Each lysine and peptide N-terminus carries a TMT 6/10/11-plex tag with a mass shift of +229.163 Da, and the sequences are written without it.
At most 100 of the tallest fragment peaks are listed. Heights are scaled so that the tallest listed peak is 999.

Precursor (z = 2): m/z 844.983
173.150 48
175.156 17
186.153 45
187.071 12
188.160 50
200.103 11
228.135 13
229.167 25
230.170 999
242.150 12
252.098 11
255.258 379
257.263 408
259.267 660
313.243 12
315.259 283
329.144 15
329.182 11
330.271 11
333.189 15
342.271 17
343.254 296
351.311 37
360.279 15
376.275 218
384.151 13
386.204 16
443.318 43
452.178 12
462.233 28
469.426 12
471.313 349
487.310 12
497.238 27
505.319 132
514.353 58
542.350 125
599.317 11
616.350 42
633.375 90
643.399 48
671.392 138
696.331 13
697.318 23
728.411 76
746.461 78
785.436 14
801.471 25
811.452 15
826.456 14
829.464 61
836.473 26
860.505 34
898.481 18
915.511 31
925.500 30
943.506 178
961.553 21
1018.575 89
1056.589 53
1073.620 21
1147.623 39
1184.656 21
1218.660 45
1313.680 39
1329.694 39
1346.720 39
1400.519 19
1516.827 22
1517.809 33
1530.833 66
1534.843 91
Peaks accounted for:
* 187.07 = internal-EG
* 200.10 = internal-QA
* 228.14 = internal-NL
* 230.17 = cleaved tag
* 242.15 = internal-LQ
* 315.26 = a1
* 329.14 = internal-QAE
* 329.18 = internal-TNL
* 343.25 = b1
* 376.28 = y1
* 386.20 = internal-GTNL
* 443.32 = a2
* 471.31 = b2
* 487.31 = y2-H2O
* 505.32 = y2
* 514.35 = a3
* 542.35 = b3
* 616.35 = y3-NH3
* 633.38 = y3
* 643.40 = a4
* 671.39 = b4
* 728.41 = b5
* 746.46 = y4
* 801.47 = a6
* 811.45 = b6-H2O
* 829.46 = b6
* 836.47 = precursor-NH3++
* 860.51 = y5
* 915.51 = a7
* 925.50 = b7-H2O
* 943.51 = b7
* 961.55 = y6
* 1018.58 = y7
* 1056.59 = b8
* 1147.62 = y8
* 1184.66 = b9
* 1218.66 = y9
* 1313.68 = b10
* 1329.69 = y10-NH3
* 1346.72 = y10
Best candidate: IQAEGTNLQEK (99%)
Monoisotopic mass: 1687.9510 Da | Bond coverage: 10 of 10 | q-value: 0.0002 | Protein match: Seed biotin-containing protein SBP65 (KIW84_057599, A0A9D4X1H4) | Residues: 517-527 | Observed mass: 1687.951 Da | Order not fixed by the main ion series: none

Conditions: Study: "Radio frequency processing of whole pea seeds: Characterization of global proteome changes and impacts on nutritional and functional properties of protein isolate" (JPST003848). Organism of origin: Lathyrus oleraceus subsp. oleraceus. Experimental condition: material: seed protein isolate. Digestion protease: trypsin. The mass spectrometer was Q Exactive.